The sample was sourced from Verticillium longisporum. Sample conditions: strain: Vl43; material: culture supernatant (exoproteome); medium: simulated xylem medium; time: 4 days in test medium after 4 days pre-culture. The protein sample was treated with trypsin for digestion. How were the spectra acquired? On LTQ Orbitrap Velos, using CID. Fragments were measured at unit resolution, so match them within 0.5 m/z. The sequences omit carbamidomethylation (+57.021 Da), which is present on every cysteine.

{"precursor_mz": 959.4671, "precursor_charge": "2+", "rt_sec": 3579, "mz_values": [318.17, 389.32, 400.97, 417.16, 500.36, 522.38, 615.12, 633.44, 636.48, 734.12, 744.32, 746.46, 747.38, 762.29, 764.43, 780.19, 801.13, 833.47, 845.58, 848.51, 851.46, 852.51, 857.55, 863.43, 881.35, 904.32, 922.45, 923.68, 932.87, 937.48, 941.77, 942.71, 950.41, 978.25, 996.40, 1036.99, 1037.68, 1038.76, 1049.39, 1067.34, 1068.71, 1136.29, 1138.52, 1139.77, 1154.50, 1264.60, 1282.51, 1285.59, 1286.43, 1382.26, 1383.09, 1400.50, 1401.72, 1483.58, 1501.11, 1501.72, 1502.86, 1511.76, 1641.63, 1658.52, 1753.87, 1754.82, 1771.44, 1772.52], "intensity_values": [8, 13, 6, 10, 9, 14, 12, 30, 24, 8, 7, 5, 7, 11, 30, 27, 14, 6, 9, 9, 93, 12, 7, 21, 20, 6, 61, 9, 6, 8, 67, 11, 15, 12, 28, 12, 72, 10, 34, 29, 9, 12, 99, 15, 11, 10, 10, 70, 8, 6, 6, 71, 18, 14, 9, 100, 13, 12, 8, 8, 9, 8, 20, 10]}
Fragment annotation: y4 (522.38), y5 +N (636.48), y6 +Q (764.43), y7 +S (851.46), y8 +A (922.45), y9 +D (1037.68), y10 +T (1138.52), y11 +F (1285.59), y12 +D (1400.50), y13 +T (1501.72), y14(2+) +V (801.13), y15(2+) +L (857.55), b3 +FGL (318.17), b4 +V (417.16), b6 +TD (633.44), b7 +F (780.19), b8 +T (881.35), b9 +D (996.40), b10 +A (1067.34), b11 +S (1154.50), b12 +Q (1282.51), b14 +ND (1511.76), b15 +F (1658.52), y6-H2O (746.46), y6-NH3 (747.38), y7-H2O (833.47), y8-H2O (904.32), y15-H2O(2+) (848.51), b5-H2O (500.36), b6-H2O (615.12), b7-H2O (762.29), b8-H2O (863.43), b10-H2O (1049.39), b12-H2O (1264.60), b15-NH3 (1641.63), a4 or y3-H2O (389.32), y13-H2O or a14 (1483.58), b16-H2O or y16-NH3 (1753.87), parent-H2O(2+) (950.41), y7 M+1 (852.51), y9 M+1 (1038.76), y11 M+1 (1286.43), y13 M+1 (1502.86)
Proposed peptide: FGLVTDFTDASQNDFLK - 0.99
Formula: C87H128N20O29
Calculated monoisotopic mass: 1916.9156 Da
Backbone bonds with an ion: 14 of 16
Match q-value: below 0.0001
Order not fixed by the main ion series: F1-G2, L16-K17